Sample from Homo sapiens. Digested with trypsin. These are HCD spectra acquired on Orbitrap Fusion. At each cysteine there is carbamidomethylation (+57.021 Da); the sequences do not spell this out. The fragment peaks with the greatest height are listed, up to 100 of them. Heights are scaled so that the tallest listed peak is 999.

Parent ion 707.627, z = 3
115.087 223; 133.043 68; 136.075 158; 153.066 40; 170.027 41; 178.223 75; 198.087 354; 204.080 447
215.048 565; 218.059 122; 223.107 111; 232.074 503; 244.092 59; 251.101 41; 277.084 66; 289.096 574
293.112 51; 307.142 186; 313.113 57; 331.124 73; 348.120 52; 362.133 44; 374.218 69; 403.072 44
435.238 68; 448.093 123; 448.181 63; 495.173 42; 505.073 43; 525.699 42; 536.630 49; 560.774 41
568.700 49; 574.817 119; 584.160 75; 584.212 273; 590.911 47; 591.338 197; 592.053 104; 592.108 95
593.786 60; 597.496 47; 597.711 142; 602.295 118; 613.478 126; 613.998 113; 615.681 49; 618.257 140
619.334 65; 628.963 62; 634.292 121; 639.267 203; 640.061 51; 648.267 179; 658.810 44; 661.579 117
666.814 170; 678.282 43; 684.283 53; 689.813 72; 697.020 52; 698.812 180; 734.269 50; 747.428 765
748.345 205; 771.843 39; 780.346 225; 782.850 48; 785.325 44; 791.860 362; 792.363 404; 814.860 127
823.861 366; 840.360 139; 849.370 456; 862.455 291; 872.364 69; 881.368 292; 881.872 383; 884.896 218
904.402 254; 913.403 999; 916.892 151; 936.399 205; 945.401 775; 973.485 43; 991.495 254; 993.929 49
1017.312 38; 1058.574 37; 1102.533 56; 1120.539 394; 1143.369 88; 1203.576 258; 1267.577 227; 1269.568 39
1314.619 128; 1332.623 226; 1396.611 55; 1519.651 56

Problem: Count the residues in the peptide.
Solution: Its length is 18 residues.

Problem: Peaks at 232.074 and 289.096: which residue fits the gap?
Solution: A gap of 57.022 fits glycine (G), residue mass 57.021.

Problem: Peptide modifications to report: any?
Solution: Yes. To be listed: oxidation on M9.

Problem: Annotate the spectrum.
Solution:
- y2 +CK, 307.14
- y3 +K, 435.24
- y4 +R, 591.34
- y6 +GV, 747.43
- y6++, 374.22
- y7 +D, 862.46
- y8 +E, 991.50
- y9 +E, 1120.54
- y9++, 560.77
- y10 +M[Oxidation], 1267.58
- y10++, 634.29
- y11 +E, 1396.61
- y11++, 698.81
- y12++ +Y, 780.35
- y13++ +S, 823.86
- y14++ +D, 881.37
- y15++ +A, 916.89
- y16++ +G, 945.40
- b2 +AC, 232.07
- b3 +G, 289.10
- y8-H2O, 973.49
- y9-H2O, 1102.53
- y10-CH4SO, 1203.58
- y10-CH4SO++, 602.30
- y11-CH4SO, 1332.62
- y11-CH4SO++, 666.81
- y11-H2O++, 689.81
- y12-CH4SO++, 748.35
- y13-CH4SO++, 791.86
- y13-H2O++, 814.86
- y14-CH4SO++, 849.37
- y14-H2O++, 872.36
- y15-CH4SO++, 884.90
- y16-CH4SO++, 913.40
- y16-H2O++, 936.40
- a2, 204.08
- internal-CG, 218.06
- internal-SY-CO, 223.11
- internal-GAD, 244.09
- internal-SY, 251.10
- internal-EM[Oxidation], 277.08
- internal-YE, 293.11
- internal-GADS, 331.12
- internal-DSYE, 495.17
- imm. C(cam), 133.04
- imm. Y, 136.08
- y13-CH4SO++ isotope, 792.36
- y14++ isotope, 881.87

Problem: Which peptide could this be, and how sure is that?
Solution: ACGADSYEM[Oxidation]EEDGVRKCK (prob. 99%)

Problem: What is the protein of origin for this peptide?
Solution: Epidermal growth factor receptor (EGFR, P00533), residues 310 to 327.

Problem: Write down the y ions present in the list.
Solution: y2, y3, y4, y6, y7, y8, y9, y10, y11, y12, y13, y14, y15 and y16.

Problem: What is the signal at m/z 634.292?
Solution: m/z 634.292 = y10++; the last 10 residues (MEEDGVRKCK), charge 2+.

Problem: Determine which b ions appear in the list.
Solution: b2 and b3.